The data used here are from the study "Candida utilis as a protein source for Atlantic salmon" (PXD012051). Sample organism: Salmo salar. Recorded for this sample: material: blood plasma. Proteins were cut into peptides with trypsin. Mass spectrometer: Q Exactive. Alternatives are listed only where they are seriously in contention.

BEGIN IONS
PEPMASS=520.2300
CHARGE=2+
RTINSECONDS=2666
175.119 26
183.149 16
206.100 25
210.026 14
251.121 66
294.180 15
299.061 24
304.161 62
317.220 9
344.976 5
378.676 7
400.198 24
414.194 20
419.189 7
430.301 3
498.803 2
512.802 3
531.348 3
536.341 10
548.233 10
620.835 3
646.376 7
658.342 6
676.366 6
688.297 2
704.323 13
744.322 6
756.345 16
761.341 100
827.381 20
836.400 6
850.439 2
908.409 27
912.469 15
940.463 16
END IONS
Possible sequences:
1. MFGGVEDER: almost certain
PTMs: none
Chemical formula: C43H66N12O16S
Precursor mass error: +1.3 ppm
Intensity explained: 53%
Bonds covered: 7 of 8
From protein: Complement C3 (LOC106569365, A0A1S3LZ12)
Residues: 1076-1084
Protein's organism: Salmo salar
Precursor neutral mass: 1038.445 Da
Termini: one end was not made by the enzyme
Fragment matches:
761.341 → y7
251.121 → a2
304.161 → y2
908.409 → y8
175.119 → y1
704.323 → y6
548.233 → y4
419.189 → y3
744.322 → y7-NH3